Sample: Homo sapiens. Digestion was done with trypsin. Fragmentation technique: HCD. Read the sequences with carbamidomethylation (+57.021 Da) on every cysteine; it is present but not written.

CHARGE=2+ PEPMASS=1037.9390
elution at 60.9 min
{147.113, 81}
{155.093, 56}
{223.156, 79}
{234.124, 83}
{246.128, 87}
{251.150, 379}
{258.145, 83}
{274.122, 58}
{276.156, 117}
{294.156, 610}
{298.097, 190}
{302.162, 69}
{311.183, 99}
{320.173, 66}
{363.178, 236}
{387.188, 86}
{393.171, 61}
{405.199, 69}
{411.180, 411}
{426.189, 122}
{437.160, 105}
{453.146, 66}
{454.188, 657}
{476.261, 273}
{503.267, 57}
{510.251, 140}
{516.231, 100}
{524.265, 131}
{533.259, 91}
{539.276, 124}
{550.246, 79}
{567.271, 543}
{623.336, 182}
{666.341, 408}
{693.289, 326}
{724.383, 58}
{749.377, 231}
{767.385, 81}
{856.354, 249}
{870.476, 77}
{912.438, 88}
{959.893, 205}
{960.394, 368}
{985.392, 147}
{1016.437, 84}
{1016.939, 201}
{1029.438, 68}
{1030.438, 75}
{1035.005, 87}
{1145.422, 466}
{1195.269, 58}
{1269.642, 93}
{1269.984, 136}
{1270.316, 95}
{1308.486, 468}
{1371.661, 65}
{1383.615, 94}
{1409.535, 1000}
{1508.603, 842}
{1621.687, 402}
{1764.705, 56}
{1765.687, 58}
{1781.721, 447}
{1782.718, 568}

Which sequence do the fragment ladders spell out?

Precursor m/z 1037.9390, charge 2+, neutral mass 2073.863 Da.

y series from the C-terminal end, starting value H2O + H+ (19.018):
y1 147.113: +128.095 = K
y2 276.156: +129.043 = E
y3 405.199: +129.043 = E
y4 533.259: +128.060 = Q
y5 693.289: +160.030 = C(+57.02)
y6 856.354: +163.065 = Y
y7 985.392: +129.038 = E
y8 1145.422: +160.030 = C(+57.02)
y9 1308.486: +163.064 = Y
y10 1409.535: +101.049 = T
y11 1508.603: +99.068 = V
y12 1621.687: +113.084 = L/I
y13 1781.721: +160.034 = C(+57.02)
Step from the last y ion to MH+: 293.15 = a gap (could be H + R, in either order)

Stepping through the b ions from the N-terminus, beginning from a proton (1.007):
b2 294.156: +293.149 = a gap (could be H + R, in either order)
b3 454.188: +160.032 = C(+57.02)
b4 567.271: +113.083 = L/I
b5 666.341: +99.070 = V
b6 767.385: +101.044 = T

Result: [293.149 Da]CLVTYCEYCQEEK, incomplete where a mass is shown. Read L as L or I.

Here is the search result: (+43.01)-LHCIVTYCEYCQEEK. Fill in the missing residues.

293.149 = (+43.01)-LH (calculated 293.149)
The peptide's calculated mass is 2073.859 Da.

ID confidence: 0.99
Explained peaks: 1409.54 y10; 1508.60 y11; 454.19 b3; 294.16 b2; 1782.72 y13 iso1; 567.27 b4; 1308.49 y9; 1145.42 y8; 1781.72 y13; 411.18 int(HCI); 666.34 b5; 1621.69 y12; 960.39 y14²⁺ iso1; 693.29 y5; 856.35 y6; 749.38 b6-H2O; 959.89 y14²⁺; 298.10 int(HC); 985.39 y7; 510.25 int(HCIV); 539.28 a4; 426.19 a3; 276.16 y2; 516.23 y4-NH3; 533.26 y4; 912.44 b7-H2O; 246.13 int(CI-CO); 387.19 y3-H2O; 258.15 y2-H2O; 147.11 y1; 767.39 b6; 405.20 y3; 453.15 int(YCE); 274.12 int(CI); 1764.71 y13-NH3